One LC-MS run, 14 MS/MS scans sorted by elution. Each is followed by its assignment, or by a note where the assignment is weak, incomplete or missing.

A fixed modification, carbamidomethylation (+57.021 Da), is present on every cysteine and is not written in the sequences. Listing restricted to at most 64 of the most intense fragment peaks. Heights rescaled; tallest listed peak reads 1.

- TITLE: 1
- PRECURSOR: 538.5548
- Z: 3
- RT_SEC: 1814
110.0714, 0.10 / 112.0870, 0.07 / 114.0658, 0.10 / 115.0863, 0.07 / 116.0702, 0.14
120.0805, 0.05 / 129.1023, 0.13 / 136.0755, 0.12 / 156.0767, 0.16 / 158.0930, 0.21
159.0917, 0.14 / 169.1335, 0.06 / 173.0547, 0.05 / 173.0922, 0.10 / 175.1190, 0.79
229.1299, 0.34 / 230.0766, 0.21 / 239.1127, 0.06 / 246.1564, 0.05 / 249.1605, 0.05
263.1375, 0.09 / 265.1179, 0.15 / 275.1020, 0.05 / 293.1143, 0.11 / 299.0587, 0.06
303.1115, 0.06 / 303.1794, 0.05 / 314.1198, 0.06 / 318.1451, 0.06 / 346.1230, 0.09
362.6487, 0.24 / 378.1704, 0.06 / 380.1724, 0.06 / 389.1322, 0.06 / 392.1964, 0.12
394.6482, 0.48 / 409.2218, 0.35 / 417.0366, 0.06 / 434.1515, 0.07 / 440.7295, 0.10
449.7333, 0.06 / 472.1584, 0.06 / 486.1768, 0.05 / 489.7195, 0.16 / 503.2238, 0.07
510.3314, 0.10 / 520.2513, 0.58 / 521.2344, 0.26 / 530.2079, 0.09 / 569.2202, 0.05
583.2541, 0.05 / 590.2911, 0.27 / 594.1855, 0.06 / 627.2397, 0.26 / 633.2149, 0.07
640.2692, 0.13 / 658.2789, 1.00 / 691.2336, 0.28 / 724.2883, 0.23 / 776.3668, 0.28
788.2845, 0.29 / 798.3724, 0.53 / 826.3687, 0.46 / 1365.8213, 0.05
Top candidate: ERDEAGPAPPCMM(ox)H
How sure: good, 95%
Modifications: oxidation on M13
Monoisotopic mass: 1612.6432 Da
Backbone bonds with an ion: 8 of 13
Organism: Homo sapiens
Ions assigned: 156.0767 [y1], 303.1115 [y2], 434.1515 [y3], 594.1855 [y4], 691.2336 [y5], 346.1230 [y5²⁺], 788.2845 [y6], 394.6482 [y6²⁺], 658.2789 [b6], 378.1704 [b7²⁺], 826.3687 [b8], 239.1127 [y2-CH4SO], 627.2397 [y5-CH4SO], 314.1198 [y5-CH4SO²⁺], 724.2883 [y6-CH4SO], 362.6487 [y6-CH4SO²⁺], 583.2541 [b5-H2O], 640.2692 [b6-H2O], 798.3724 [a8], 389.1322 [internal-PCM], 633.2149 [internal-PPCMM(ox)], 110.0714 [Imm-H], 112.0870 [Imm-R-NH3]

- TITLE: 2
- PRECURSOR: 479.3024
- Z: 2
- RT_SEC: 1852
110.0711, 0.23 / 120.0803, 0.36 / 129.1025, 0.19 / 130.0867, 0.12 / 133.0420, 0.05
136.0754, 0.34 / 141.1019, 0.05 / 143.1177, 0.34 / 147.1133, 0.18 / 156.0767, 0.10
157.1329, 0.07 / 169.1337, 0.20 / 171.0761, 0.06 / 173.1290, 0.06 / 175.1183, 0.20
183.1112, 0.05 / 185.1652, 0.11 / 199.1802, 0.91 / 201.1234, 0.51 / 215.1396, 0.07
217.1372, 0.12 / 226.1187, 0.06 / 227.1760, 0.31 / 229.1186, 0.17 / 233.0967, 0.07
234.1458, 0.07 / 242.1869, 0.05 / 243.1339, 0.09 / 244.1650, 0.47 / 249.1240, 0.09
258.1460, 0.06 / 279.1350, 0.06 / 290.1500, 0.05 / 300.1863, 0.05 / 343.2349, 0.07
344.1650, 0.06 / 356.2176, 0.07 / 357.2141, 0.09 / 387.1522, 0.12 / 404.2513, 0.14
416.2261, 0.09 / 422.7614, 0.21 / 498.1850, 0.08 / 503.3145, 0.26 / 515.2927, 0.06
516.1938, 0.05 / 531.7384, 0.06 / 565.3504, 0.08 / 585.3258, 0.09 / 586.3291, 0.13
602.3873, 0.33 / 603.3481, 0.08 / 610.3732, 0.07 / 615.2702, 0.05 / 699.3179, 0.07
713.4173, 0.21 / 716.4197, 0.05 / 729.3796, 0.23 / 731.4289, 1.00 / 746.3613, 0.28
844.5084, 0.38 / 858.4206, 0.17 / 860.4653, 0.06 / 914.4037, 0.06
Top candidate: unassigned

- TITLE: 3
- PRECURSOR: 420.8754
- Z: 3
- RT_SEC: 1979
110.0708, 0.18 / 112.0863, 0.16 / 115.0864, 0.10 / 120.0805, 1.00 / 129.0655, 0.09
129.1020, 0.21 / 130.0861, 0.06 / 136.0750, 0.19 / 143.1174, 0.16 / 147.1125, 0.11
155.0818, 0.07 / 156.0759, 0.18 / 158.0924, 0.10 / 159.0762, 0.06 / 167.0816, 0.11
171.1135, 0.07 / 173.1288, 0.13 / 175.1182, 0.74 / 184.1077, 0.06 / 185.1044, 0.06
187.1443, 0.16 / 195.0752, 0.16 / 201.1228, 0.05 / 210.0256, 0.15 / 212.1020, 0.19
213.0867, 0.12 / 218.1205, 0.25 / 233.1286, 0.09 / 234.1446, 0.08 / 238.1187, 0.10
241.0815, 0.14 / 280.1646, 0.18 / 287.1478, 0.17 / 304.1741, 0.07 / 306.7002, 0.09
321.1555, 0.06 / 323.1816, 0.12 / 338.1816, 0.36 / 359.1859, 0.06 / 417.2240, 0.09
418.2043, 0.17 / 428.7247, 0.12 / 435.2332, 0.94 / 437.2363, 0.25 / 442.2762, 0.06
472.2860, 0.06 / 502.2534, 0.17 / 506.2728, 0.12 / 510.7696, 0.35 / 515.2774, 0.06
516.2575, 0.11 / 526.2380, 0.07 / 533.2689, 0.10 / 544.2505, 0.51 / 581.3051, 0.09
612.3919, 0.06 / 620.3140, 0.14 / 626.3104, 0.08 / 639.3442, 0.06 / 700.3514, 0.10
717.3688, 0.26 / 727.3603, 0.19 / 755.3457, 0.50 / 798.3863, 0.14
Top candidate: EE(-h2o)FRPNAPYR
How sure: tentative, 45%
Also possible: E(-h2o)EFRPNAPYR (tentative, 45%)
Positional isomers that this scan does not fully resolve.
Organism: Homo sapiens
Ions assigned (best match): 175.1182 [y1], 338.1816 [y2], 435.2332 [y3], 218.1205 [y3²⁺], 506.2728 [y4], 620.3140 [y5], 717.3688 [y6], 359.1859 [y6²⁺], 437.2363 [y7²⁺], 510.7696 [y8²⁺], 241.0815 [b2], 544.2505 [b4], 321.1555 [b5²⁺], 755.3457 [b6], 158.0924 [y1-NH3], 417.2240 [y3-H2O], 418.2043 [y3-NH3], 428.7247 [y7-NH3²⁺], 502.2534 [y8-NH3²⁺], 526.2380 [b4-H2O], 213.0867 [a2], 516.2575 [a4], 184.1077 [internal-PN-CO], 212.1020 [internal-PN], 304.1741 [internal-FR], 112.0863 [Imm-R-NH3], 120.0805 [Imm-F], 136.0750 [Imm-Y]

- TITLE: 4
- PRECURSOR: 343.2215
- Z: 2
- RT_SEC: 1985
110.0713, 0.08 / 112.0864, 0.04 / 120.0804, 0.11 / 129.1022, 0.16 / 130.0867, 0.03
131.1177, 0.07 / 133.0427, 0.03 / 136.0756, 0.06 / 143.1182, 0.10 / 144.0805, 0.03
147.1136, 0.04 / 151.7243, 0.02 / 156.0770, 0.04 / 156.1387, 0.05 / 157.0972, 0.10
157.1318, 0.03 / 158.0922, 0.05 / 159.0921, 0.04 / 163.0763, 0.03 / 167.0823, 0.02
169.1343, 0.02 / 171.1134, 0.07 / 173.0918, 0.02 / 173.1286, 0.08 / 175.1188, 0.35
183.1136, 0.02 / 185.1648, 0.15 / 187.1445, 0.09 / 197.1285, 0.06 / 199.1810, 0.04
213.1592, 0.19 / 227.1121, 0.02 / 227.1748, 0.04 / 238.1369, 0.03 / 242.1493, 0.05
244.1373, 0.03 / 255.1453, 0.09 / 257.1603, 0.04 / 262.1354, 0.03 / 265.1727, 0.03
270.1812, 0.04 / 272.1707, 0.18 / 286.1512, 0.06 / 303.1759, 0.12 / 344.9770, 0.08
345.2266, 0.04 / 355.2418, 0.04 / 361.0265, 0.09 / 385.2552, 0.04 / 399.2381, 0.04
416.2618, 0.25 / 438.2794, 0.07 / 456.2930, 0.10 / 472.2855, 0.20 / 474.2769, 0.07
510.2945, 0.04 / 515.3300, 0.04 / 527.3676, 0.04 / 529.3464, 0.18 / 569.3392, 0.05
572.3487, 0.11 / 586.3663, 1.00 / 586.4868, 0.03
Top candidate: VAVLGAR
How sure: tentative, 50%
Also possible: VGLGLAR (speculative, 15%); VAVLGGR(me) (speculative, 5%)
The evidence is split between these peptides.
Ions assigned (best match): 175.1188 [y1], 303.1759 [y3], 416.2618 [y4], 515.3300 [y5], 586.3663 [y6], 171.1134 [b2], 270.1812 [b3], 158.0922 [y1-NH3], 286.1512 [y3-NH3], 399.2381 [y4-NH3], 569.3392 [y6-NH3], 143.1182 [a2], 242.1493 [internal-LGA], 112.0864 [Imm-R-NH3]

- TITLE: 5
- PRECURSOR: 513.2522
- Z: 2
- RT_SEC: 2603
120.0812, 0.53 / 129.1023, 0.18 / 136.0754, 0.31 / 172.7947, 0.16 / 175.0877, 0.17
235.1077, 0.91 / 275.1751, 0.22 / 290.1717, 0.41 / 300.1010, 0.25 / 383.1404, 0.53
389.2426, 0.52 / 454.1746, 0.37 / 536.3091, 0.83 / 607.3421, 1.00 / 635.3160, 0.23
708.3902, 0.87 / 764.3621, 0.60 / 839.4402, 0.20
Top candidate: EGMTAFVE(me)K
How sure: good, 90%
Modifications: methylation on E8
Monoisotopic mass: 1024.4899 Da
Backbone bonds with an ion: 6 of 8
Organism: Homo sapiens
Ions assigned: 290.1717 [y2], 389.2426 [y3], 536.3091 [y4], 607.3421 [y5], 708.3902 [y6], 839.4402 [y7], 129.1023 [y1-H2O], 300.1010 [b3-H2O], 120.0812 [Imm-F]

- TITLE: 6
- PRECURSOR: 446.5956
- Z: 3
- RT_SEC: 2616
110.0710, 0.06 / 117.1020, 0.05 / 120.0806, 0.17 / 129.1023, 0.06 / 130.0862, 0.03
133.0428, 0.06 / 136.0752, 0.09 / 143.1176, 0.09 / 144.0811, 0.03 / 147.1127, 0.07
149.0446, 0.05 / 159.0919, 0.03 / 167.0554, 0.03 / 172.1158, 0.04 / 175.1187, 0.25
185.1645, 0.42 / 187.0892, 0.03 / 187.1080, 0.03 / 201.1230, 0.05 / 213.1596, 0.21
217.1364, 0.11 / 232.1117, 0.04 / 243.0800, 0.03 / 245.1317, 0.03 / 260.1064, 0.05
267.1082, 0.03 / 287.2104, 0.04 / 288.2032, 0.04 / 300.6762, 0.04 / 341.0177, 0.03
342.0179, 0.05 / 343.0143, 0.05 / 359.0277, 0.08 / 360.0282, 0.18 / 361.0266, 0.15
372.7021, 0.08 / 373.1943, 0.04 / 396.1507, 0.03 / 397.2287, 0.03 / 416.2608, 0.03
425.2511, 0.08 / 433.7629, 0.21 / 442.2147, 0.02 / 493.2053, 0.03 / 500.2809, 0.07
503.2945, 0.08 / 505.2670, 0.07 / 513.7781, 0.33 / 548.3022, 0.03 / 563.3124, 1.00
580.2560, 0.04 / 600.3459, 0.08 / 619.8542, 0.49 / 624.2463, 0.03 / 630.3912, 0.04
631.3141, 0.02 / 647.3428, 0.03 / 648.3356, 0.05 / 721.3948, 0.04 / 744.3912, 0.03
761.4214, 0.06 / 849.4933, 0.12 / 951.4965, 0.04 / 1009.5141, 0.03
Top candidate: VLVCPLRPVER
How sure: firm, 99%
Modifications: only the fixed ones
Monoisotopic mass: 1336.7649 Da
Backbone bonds with an ion: 6 of 10
Organism: Homo sapiens
Ions assigned: 175.1187 [y1], 500.2809 [y4], 433.7629 [y7²⁺], 513.7781 [y8²⁺], 563.3124 [y9²⁺], 619.8542 [y10²⁺], 213.1596 [b2], 849.4933 [y7-NH3], 425.2511 [y7-NH3²⁺], 1009.5141 [y8-NH3], 505.2670 [y8-NH3²⁺], 185.1645 [a2], 232.1117 [internal-VC-CO], 260.1064 [internal-VC], 133.0428 [Imm-C(cam)]

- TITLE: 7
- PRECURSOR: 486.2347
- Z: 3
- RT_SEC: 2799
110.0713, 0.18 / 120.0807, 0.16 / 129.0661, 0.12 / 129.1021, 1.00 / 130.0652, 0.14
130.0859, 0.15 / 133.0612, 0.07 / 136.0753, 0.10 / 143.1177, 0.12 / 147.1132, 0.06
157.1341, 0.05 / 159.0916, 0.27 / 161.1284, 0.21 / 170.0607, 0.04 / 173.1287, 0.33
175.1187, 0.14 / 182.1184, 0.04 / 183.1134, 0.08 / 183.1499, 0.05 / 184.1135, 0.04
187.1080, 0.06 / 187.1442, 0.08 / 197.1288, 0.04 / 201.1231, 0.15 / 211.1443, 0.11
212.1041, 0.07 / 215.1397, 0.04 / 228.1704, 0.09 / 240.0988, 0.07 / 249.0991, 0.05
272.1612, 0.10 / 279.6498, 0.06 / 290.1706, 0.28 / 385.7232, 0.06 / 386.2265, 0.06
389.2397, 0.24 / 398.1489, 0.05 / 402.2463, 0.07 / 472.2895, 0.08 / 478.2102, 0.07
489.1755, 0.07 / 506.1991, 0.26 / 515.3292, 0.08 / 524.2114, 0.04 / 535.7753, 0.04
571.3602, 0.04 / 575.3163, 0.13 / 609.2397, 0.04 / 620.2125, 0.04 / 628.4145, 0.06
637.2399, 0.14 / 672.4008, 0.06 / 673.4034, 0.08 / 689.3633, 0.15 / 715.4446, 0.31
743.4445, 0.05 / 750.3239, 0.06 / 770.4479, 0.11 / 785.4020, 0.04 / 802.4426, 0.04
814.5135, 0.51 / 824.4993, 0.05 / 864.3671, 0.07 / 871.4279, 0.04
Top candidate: EQEHMINWVE(me)K
How sure: good, 90%
Modifications: methylation on E10
Monoisotopic mass: 1455.6816 Da
Backbone bonds with an ion: 8 of 10
Organism: Homo sapiens
Ions assigned: 147.1132 [y1], 290.1706 [y2], 389.2397 [y3], 575.3163 [y4], 689.3633 [y5], 802.4426 [y6], 535.7753 [y8²⁺], 524.2114 [b4], 129.1021 [y1-H2O], 130.0859 [y1-NH3], 272.1612 [y2-H2O], 279.6498 [y4-NH3²⁺], 240.0988 [b2-H2O], 506.1991 [b4-H2O], 637.2399 [b5-H2O], 750.3239 [b6-H2O], 864.3671 [b7-H2O], 398.1489 [internal-EHM], 110.0713 [Imm-H], 159.0916 [Imm-W]

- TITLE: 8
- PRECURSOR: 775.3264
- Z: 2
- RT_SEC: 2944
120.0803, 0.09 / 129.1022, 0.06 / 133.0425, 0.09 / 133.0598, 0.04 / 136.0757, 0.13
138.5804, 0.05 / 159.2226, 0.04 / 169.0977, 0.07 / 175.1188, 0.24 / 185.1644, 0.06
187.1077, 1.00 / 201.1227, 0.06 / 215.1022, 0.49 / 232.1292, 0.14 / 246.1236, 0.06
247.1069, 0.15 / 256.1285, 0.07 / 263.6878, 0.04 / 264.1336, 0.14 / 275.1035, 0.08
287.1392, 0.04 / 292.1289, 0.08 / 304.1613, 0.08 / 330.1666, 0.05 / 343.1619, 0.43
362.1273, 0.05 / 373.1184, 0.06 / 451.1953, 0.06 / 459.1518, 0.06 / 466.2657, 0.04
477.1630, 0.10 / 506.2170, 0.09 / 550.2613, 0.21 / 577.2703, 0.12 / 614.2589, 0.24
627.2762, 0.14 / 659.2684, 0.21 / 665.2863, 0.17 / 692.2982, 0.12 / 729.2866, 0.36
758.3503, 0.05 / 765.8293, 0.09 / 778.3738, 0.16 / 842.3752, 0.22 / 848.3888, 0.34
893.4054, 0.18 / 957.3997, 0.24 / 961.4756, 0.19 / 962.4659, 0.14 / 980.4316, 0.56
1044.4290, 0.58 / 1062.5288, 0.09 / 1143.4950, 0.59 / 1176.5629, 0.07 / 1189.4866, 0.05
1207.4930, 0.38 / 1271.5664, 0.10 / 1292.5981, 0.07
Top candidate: DVQYSDIDYM(ox)ER
How sure: firm, 99%
Modifications: oxidation on M10
Monoisotopic mass: 1548.6402 Da
Backbone bonds with an ion: 10 of 11
Organism: Homo sapiens
Ions assigned: 175.1188 [y1], 304.1613 [y2], 451.1953 [y3], 614.2589 [y4], 729.2866 [y5], 842.3752 [y6], 957.3997 [y7], 1044.4290 [y8], 1207.4930 [y9], 215.1022 [b2], 343.1619 [b3], 550.2613 [y4-CH4SO], 665.2863 [y5-CH4SO], 778.3738 [y6-CH4SO], 893.4054 [y7-CH4SO], 980.4316 [y8-CH4SO], 1143.4950 [y9-CH4SO], 1189.4866 [y9-H2O], 659.2684 [y10-H2O²⁺], 187.1077 [a2], 264.1336 [internal-QY-CO], 292.1289 [internal-QY], 136.0757 [Imm-Y]

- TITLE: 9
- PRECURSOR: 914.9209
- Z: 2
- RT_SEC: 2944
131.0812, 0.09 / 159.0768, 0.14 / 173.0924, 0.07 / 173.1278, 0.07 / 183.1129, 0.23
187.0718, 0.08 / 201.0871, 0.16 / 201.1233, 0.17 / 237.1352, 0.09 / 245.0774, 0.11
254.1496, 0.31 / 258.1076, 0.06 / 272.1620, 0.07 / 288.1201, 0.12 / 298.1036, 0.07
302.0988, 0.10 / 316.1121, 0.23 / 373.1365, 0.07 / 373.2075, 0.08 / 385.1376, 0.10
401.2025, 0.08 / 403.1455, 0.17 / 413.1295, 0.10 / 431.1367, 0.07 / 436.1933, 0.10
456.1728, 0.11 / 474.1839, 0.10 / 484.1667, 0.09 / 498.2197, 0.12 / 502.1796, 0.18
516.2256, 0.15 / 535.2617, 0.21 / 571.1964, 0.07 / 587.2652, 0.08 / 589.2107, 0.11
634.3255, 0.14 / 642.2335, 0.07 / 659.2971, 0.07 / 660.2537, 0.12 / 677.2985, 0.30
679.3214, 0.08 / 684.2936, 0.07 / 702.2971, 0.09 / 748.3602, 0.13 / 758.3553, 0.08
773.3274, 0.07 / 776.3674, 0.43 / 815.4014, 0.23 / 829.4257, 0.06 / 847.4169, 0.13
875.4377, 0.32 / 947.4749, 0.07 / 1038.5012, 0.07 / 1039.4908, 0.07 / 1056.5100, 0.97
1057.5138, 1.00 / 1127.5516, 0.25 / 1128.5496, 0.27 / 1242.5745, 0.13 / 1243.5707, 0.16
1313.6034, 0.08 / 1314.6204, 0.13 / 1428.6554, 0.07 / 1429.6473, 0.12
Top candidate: LSAEDADAPGSPNSHVVY
How sure: good, 90%
Modifications: none
Monoisotopic mass: 1827.8275 Da
Backbone bonds with an ion: 8 of 17
Organism: Homo sapiens
Ions assigned: 815.4014 [y7], 1056.5100 [y10], 1127.5516 [y11], 1242.5745 [y12], 1313.6034 [y13], 1428.6554 [y14], 201.1233 [b2], 272.1620 [b3], 401.2025 [b4], 516.2256 [b5], 587.2652 [b6], 702.2971 [b7], 773.3274 [b8], 1038.5012 [y10-H2O], 1039.4908 [y10-NH3], 183.1129 [b2-H2O], 254.1496 [b3-H2O], 498.2197 [b5-H2O], 684.2936 [b7-H2O], 173.1278 [a2], 373.2075 [a4], 258.1076 [internal-ADA], 288.1201 [internal-SAE], 298.1036 [internal-AED-H2O], 302.0988 [internal-DAD], 316.1121 [internal-AED], 373.1365 [internal-DADA], 403.1455 [internal-SAED], 436.1933 [internal-PNSH], 535.2617 [internal-PNSHV], 634.3255 [internal-PNSHVV], 1057.5138 [y10 13C], 1128.5496 [y11 13C], 1243.5707 [y12 13C]

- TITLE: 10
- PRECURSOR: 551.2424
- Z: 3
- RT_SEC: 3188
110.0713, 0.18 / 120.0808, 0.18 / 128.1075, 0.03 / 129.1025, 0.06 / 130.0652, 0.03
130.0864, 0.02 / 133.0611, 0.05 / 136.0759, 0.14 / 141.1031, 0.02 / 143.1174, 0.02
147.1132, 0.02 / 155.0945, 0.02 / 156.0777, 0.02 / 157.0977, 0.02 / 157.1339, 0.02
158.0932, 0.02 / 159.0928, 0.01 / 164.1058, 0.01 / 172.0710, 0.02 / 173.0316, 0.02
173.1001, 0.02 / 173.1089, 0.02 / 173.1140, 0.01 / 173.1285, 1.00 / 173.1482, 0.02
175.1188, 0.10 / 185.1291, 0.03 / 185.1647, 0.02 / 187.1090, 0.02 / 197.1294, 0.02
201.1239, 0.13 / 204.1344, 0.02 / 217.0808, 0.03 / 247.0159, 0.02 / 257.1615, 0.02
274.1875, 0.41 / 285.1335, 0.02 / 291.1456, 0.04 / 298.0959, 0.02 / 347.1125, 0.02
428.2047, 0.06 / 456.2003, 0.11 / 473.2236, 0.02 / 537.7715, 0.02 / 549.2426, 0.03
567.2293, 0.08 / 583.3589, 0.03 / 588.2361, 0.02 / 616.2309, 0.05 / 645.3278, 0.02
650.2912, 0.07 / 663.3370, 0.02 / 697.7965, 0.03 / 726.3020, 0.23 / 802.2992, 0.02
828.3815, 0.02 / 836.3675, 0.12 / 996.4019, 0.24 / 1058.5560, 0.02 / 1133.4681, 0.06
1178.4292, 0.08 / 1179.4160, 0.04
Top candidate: SLGGGFHCWTCDVR
How sure: firm, 99%
Modifications: only the fixed ones
Monoisotopic mass: 1650.7031 Da
Backbone bonds with an ion: 9 of 13
Organism: Homo sapiens
Ions assigned: 175.1188 [y1], 274.1875 [y2], 549.2426 [y4], 650.2912 [y5], 836.3675 [y6], 996.4019 [y7], 1133.4681 [y8], 567.2293 [y8²⁺], 697.7965 [y11²⁺], 726.3020 [y12²⁺], 201.1239 [b2], 158.0932 [y1-NH3], 257.1615 [y2-NH3], 173.1285 [a2], 172.0710 [internal-GGG], 285.1335 [internal-FH], 298.0959 [internal-HC], 110.0713 [Imm-H], 120.0808 [Imm-F], 159.0928 [Imm-W]

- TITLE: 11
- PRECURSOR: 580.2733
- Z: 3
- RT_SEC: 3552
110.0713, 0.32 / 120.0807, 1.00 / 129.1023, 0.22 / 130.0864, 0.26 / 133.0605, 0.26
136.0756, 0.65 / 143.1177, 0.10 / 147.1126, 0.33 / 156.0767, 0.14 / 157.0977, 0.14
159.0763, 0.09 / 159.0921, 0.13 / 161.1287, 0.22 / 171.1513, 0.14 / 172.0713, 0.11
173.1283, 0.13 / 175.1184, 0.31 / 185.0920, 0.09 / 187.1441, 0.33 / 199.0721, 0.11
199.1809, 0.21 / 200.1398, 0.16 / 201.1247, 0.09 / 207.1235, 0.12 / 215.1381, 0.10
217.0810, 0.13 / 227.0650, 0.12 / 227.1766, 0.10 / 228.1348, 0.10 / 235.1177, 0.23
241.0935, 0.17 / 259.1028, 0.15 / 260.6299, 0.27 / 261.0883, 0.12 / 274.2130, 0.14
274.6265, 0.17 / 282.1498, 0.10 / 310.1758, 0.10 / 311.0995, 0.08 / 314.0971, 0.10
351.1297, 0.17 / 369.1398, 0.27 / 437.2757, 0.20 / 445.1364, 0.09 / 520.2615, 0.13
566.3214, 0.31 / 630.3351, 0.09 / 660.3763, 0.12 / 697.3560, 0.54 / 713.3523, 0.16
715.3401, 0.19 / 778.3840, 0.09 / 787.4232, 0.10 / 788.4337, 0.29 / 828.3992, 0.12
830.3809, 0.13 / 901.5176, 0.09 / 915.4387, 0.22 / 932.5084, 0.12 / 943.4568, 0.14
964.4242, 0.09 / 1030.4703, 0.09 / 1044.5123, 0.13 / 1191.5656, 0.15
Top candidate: PSEPHFTLDGNSFYK
How sure: firm, 99%
Modifications: none
Monoisotopic mass: 1737.7999 Da
Backbone bonds with an ion: 6 of 14
Organism: Homo sapiens
Ions assigned: 147.1126 [y1], 310.1758 [y2], 715.3401 [y6], 943.4568 [y8], 1191.5656 [y10], 185.0920 [b2], 274.6265 [b5²⁺], 129.1023 [y1-H2O], 130.0864 [y1-NH3], 157.0977 [a2], 241.0935 [internal-GNS-H2O], 259.1028 [internal-GNS], 110.0713 [Imm-H], 120.0807 [Imm-F], 136.0756 [Imm-Y]

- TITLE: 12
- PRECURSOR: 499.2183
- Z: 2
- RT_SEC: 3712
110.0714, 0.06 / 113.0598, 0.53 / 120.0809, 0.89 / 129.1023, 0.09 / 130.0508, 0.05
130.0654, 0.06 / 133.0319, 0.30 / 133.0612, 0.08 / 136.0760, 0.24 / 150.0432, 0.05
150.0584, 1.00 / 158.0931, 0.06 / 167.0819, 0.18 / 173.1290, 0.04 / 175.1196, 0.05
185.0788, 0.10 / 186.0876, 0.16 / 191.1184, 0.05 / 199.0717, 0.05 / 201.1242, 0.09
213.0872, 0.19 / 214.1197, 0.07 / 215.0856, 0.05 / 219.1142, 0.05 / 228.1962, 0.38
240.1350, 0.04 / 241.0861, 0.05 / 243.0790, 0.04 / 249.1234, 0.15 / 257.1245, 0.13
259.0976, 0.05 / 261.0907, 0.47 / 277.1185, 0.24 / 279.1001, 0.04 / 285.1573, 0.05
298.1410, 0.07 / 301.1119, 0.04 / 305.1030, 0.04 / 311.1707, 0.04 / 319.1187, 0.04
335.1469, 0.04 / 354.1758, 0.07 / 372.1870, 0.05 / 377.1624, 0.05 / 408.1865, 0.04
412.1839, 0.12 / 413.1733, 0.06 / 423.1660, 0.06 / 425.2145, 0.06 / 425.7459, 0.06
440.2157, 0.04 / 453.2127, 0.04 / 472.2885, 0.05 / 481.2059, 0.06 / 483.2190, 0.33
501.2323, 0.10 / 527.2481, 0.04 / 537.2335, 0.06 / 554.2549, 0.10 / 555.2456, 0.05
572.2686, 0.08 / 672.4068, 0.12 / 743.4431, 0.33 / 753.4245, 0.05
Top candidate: ESVNAAFEM
How sure: firm, 99%
Modifications: none
Monoisotopic mass: 996.4222 Da
Backbone bonds with an ion: 4 of 8
Organism: Homo sapiens
Ions assigned: 150.0584 [y1], 279.1001 [y2], 501.2323 [b5], 572.2686 [b6], 261.0907 [y2-H2O], 199.0717 [b2-H2O], 298.1410 [b3-H2O], 412.1839 [b4-H2O], 413.1733 [b4-NH3], 483.2190 [b5-H2O], 554.2549 [b6-H2O], 555.2456 [b6-NH3], 257.1245 [internal-NAA], 285.1573 [internal-VNA], 372.1870 [internal-SVNA], 120.0809 [Imm-F]

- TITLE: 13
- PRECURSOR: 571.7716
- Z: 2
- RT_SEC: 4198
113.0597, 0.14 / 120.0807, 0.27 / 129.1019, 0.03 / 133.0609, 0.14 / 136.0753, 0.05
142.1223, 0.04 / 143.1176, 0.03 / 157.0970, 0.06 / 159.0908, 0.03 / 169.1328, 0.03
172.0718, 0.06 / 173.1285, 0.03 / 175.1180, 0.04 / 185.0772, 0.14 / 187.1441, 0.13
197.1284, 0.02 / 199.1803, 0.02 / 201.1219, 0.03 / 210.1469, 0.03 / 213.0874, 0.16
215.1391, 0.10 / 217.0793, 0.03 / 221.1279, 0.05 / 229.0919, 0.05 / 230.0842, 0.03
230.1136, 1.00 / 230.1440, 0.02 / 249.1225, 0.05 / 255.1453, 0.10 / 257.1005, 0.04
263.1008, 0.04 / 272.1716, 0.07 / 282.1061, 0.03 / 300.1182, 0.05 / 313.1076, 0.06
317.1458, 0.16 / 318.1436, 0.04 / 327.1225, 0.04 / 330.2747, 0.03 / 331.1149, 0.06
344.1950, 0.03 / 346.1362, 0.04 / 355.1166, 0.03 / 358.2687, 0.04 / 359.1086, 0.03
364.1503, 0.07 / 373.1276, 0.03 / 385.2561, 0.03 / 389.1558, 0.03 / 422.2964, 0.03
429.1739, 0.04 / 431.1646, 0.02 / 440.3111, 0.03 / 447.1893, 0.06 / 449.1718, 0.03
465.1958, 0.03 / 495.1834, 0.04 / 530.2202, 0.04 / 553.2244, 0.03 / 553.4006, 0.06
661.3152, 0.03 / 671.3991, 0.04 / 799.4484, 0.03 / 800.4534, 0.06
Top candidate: LTFDTTFSPN
How sure: tentative, 60%
Ions assigned: 133.0609 [y1], 230.1136 [y2], 317.1458 [y3], 215.1391 [b2], 213.0874 [y2-NH3], 300.1182 [y3-NH3], 447.1893 [y4-NH3], 197.1284 [b2-H2O], 344.1950 [b3-H2O], 661.3152 [b6-H2O], 187.1441 [a2], 221.1279 [internal-TF-CO], 249.1225 [internal-TF], 263.1008 [internal-FD], 364.1503 [internal-TFD], 465.1958 [internal-TFDT], 120.0807 [Imm-F]

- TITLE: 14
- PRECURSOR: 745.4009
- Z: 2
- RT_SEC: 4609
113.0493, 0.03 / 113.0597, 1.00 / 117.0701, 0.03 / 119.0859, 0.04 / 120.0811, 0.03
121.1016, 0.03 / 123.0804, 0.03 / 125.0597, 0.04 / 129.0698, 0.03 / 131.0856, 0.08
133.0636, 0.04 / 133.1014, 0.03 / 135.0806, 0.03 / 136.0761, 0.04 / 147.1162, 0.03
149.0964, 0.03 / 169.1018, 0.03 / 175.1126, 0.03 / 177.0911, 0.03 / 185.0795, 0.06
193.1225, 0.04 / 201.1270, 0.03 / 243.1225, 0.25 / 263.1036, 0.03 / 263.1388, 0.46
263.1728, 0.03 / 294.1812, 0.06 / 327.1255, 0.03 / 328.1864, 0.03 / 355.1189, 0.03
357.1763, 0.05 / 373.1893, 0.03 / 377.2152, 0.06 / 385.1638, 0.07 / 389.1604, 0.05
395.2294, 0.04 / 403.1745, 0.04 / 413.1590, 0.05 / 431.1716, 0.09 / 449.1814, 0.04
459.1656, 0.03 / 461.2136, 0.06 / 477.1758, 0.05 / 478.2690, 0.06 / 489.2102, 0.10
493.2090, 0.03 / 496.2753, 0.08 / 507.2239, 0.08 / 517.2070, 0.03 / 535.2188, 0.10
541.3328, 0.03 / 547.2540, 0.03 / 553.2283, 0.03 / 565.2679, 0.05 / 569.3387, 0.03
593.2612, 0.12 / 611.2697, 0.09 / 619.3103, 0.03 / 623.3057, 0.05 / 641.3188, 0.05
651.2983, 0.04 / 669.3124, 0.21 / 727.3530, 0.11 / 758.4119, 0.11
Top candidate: VDIAGIYPPVTTPF
How sure: tentative, 40%
Ions assigned: 263.1388 [y2], 758.4119 [y7], 328.1864 [b3], 569.3387 [b6], 541.3328 [a6], 120.0811 [Imm-F], 136.0761 [Imm-Y]

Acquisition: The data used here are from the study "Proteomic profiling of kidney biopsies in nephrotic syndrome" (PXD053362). Source species: Homo sapiens. Sample conditions: material: laser-microdissected kidney biopsy tissue (FFPE); clinical group: idiopathic nephrotic syndrome. Proteins were subjected to digestion with trypsin. Spectra from Orbitrap Exploris 480, fragmentation method HCD.